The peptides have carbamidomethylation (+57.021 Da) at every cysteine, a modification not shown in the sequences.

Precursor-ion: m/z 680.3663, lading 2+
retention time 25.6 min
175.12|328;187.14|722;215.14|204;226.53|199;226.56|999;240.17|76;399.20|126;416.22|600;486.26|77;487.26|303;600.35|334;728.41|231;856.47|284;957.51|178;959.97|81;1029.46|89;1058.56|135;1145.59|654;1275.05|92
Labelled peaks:
175.12	y1 +R
416.22	y4 +PGS
487.26	y5 +A
600.35	y6 +L
728.41	y7 +Q
856.47	y8 +Q
957.51	y9 +T
1058.56	y10 +T
1145.59	y11 +S
215.14	b2 +TI
399.20	y4-NH3
486.26	b5-H2O
187.14	a2
Peptide: TISTTQQLAPGSR
Assignment confidence: confident
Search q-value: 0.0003
From protein: CBS-domain-containing protein (FOMPIDRAFT_1024352, S8E6X9)
Residues: 83-95
Measured neutral mass: 1358.718 Da
Order not fixed by the main ion series: T1-I2, P10-S12

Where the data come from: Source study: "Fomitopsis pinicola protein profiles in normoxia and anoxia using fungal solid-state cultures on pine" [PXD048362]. Taxon: Fomitopsis pinicola. Peptides were generated by digestion with trypsin. The peptides were measured on Orbitrap Exploris 480.